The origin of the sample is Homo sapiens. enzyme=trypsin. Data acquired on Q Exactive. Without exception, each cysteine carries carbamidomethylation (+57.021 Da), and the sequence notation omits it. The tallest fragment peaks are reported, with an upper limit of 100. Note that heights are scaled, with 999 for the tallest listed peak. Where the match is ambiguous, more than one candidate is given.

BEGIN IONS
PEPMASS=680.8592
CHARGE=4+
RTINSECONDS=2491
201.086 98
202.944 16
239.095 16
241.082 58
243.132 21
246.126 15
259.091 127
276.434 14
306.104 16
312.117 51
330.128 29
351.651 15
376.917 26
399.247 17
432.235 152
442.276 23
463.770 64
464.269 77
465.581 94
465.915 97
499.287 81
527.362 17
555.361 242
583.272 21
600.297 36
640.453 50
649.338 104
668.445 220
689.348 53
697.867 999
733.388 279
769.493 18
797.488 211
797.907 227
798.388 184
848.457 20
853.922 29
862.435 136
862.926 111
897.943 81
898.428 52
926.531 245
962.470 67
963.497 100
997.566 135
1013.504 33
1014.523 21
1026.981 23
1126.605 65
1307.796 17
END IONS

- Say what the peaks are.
  432.235 = y3 +AWR, 1013.504 = y8, 649.338 = y11++ +GAR, 697.867 = y12++ +P, 465.581 = y12+++, 733.388 = y13++ +A, 797.907 = y14++ +E, 862.435 = y15++ +E, 897.943 = y16++ +A, 962.470 = y17++ +E, 1026.981 = y18++ +E, 442.276 = b4, 555.361 = b5 +I, 668.445 = b6 +I, 797.488 = b7 +E, 399.247 = b7++, 926.531 = b8 +E, 463.770 = b8++, 997.566 = b9 +A, 499.287 = b9++, 1126.605 = b10 +E, 689.348 = y12-NH3++, 853.922 = y15-NH3++, 527.362 = a5, 640.453 = a6, 769.493 = a7, 201.086 = int EA, 241.082 = int EE-H2O, 243.132 = int IE, 259.091 = int EE, 312.117 = int EEA-H2O, 330.128 = int EEA, 465.915 = y12+++ M+1

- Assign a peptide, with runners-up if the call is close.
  {"RLTAIIEEAEEAPGARPQLQDAWR": 0.99}